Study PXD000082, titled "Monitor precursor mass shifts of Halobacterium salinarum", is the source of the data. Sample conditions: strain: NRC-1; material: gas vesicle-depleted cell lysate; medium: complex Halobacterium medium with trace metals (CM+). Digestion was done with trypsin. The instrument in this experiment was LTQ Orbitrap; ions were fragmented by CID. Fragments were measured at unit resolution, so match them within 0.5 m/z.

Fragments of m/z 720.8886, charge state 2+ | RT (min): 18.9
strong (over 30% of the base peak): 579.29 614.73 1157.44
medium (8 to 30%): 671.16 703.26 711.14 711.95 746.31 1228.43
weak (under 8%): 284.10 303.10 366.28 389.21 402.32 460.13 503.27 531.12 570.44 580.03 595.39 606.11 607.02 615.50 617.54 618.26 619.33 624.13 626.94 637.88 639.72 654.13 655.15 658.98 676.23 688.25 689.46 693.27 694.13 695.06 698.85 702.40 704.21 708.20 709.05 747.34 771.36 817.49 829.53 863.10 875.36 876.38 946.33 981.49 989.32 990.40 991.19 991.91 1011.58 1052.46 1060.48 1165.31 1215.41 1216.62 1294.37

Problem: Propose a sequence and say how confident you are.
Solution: VLAPNEASQAALEK (99%)

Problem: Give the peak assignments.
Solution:
mz,ion
389.21,y3 +LEK
460.13,y4 +A
531.12,y5 +A
746.31,y7 +SQ
817.49,y8 +A
946.33,y9 +E
1157.44,y11 +PN
579.29,y11^2
1228.43,y12 +A
614.73,y12^2
671.16,y13^2 +L
284.10,b3 +VLA
624.13,b6 +PNE
695.06,b7 +A
981.49,b10 +SQA
1052.46,b11 +A
1165.31,b12 +L
1294.37,b13 +E
606.11,b6-H2O
607.02,b6-H2O isotope
747.34,y7 isotope

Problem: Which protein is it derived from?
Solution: Acetyltransferase (ydaJ, Q9HMZ2, Halobacterium salinarum), residues 140 to 153.

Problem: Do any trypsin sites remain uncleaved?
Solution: It has none.